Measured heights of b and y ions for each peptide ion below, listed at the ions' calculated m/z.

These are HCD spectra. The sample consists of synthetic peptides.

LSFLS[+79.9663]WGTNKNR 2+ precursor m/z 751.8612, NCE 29
* 175.119  0.18 [y1]
* 201.123  0.26 [b2]
* 289.162  0.13 [y2]
* 348.192  0.37 [b3]
* 438.228  0.07 [y7^2]
* 531.300  0.12 [y4]
* 632.347  0.19 [y5]
* 651.803  0.25 [y10^2]
* 689.369  1.00 [y6]
* 695.319  0.21 [y11^2]
* 875.448  0.61 [y7]
* 1042.447  0.30 [y8]

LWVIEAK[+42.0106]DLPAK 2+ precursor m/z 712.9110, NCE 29
* 147.113  0.05 [y1]
* 218.150  0.02 [y2]
* 300.171  1.00 [b2]
* 315.203  0.33 [y3]
* 399.239  0.32 [b3]
* 428.287  0.11 [y4]
* 512.323  0.03 [b4]
* 513.795  0.02 [y9^2]
* 543.314  0.07 [y5]
* 641.366  0.02 [b5]
* 712.403  0.08 [b6]
* 713.419  0.10 [y6]
* 784.456  0.26 [y7]
* 882.508  0.01 [b7]
* 913.499  0.53 [y8]
* 997.535  0.04 [b8]
* 1026.583  0.78 [y9]
* 1125.651  0.76 [y10]
* 1311.731  0.01 [y11]

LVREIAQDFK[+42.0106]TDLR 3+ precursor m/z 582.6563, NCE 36
* 175.119  0.13 [y1]
* 213.160  0.03 [b2]
* 288.203  1.00 [y2]
* 337.695  0.04 [y5^2]
* 341.716  0.01 [b6^2]
* 369.261  0.04 [b3]
* 403.230  0.11 [y3]
* 411.229  0.03 [y6^2]
* 463.259  0.01 [b8^2]
* 498.303  0.15 [b4]
* 504.278  0.42 [y4]
* 611.388  0.26 [b5]
* 674.383  0.51 [y5]
* 682.425  0.35 [b6]
* 767.405  0.05 [y12^2]
* 810.483  0.13 [b7]
* 816.939  0.02 [y13^2]
* 821.452  0.26 [y6]
* 925.510  0.53 [b8]
* 936.479  0.30 [y7]
* 1064.537  0.03 [y8]
* 1072.579  0.14 [b9]

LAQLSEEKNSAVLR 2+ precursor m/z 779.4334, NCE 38
* 175.119  0.31 [y1]
* 185.128  0.23 [b2]
* 288.203  0.09 [y2]
* 313.187  0.52 [b3]
* 387.271  0.06 [y3]
* 394.243  0.03 [y7^2]
* 426.271  0.04 [b4]
* 458.309  0.08 [y4]
* 458.764  0.03 [y8^2]
* 523.285  0.01 [y9^2]
* 545.341  0.15 [y5]
* 566.801  0.11 [y10^2]
* 623.344  0.09 [y11^2]
* 659.383  0.38 [y6]
* 687.373  0.03 [y12^2]
* 722.891  0.05 [y13^2]
* 787.478  0.39 [y7]
* 899.483  0.03 [b8]
* 916.521  0.40 [y8]
* 1045.564  0.33 [y9]
* 1132.596  1.00 [y10]
* 1245.680  0.40 [y11]
* 1373.738  0.04 [y12]
* 1444.775  0.01 [y13]

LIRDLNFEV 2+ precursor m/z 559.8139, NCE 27
* 118.086  0.34 [y1]
* 227.175  0.07 [b2]
* 247.129  0.09 [y2]
* 363.219  0.12 [b6^2]
* 383.277  0.06 [b3]
* 394.197  0.05 [y3]
* 436.753  0.20 [b7^2]
* 498.303  0.05 [b4]
* 501.274  0.16 [b8^2]
* 611.388  0.12 [b5]
* 725.430  0.82 [b6]
* 872.499  1.00 [b7]
* 892.452  0.10 [y7]
* 1001.541  0.61 [b8]

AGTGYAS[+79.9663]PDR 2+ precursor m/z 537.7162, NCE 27
* 129.066  0.11 [b2]
* 175.119  0.27 [y1]
* 230.114  0.30 [b3]
* 287.135  0.14 [b4]
* 313.121  0.04 [y5^2]
* 387.199  0.67 [y3]
* 394.652  0.27 [y6^2]
* 423.163  0.14 [y7^2]
* 450.198  0.13 [b5]
* 473.687  0.62 [y8^2]
* 502.198  0.18 [y9^2]
* 554.197  0.49 [y4]
* 625.234  1.00 [y5]
* 788.297  0.56 [y6]
* 845.319  0.94 [y7]
* 946.367  0.13 [y8]
* 1003.388  0.08 [y9]

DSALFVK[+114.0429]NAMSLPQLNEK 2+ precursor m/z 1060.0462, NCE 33
* 147.113  0.02 [y1]
* 203.066  0.02 [b2]
* 274.103  0.24 [b3]
* 276.155  0.05 [y2]
* 387.187  0.30 [b4]
* 390.198  0.16 [y3]
* 503.282  0.14 [y4]
* 534.256  0.18 [b5]
* 631.341  0.02 [y5]
* 633.324  0.07 [b6]
* 728.394  1.00 [y6]
* 743.888  0.04 [y12^2]
* 793.422  0.02 [y13^2]
* 841.478  0.11 [y7]
* 866.956  0.02 [y14^2]
* 875.462  0.04 [b7]
* 923.498  0.02 [y15^2]
* 928.510  0.19 [y8]
* 989.505  0.02 [b8]
* 1059.550  0.31 [y9]
* 1060.542  0.12 [b9]
* 1130.587  0.11 [y10]
* 1244.630  0.22 [y11]
* 1391.699  0.02 [b12]
* 1486.768  0.17 [y12]
* 1585.837  0.08 [y13]
* 1732.905  0.04 [y14]